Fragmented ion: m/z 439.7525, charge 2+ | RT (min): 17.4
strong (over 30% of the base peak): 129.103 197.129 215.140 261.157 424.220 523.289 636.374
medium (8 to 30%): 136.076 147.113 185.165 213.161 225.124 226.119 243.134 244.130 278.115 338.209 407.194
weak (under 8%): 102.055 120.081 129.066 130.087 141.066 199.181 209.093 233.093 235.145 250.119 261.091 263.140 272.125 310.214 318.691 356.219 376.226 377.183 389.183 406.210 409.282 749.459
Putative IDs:
1) ELLVYNK (99%)
Mods: none
Elemental formula: C41H67N9O12
Error: -0.5 ppm
Bonds covered: 6 of 6
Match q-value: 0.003
Observed mass: 877.490 Da
Fragment matches: 102.055 = a1; 129.103 = y1-18; 130.087 = y1-17; 136.076 = immonium Y; 147.113 = y1; 185.165 = internal LV-28; 213.161 = internal LV; 215.140 = a2; 225.124 = b2-18; 235.145 = internal VY-28; 243.134 = b2; 244.130 = y2-17; 250.119 = internal YN-28; 261.157 = y2; 263.140 = internal VY; 278.115 = internal YN; 318.691 = y5(2+); 338.209 = b3-18; 356.219 = b3; 376.226 = internal LVY; 377.183 = internal VYN; 406.210 = y3-18; 407.194 = y3-17; 424.220 = y3; 523.289 = y4; 636.374 = y5; 749.459 = y6

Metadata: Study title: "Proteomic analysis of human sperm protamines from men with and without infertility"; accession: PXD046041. The origin of the sample is Homo sapiens. Experimental condition: material: sperm; extract: acid-extracted protamines, gel bands of protamine 1 and 2. Cleaved with trypsin. For these measurements the instrument was Orbitrap Fusion Lumos.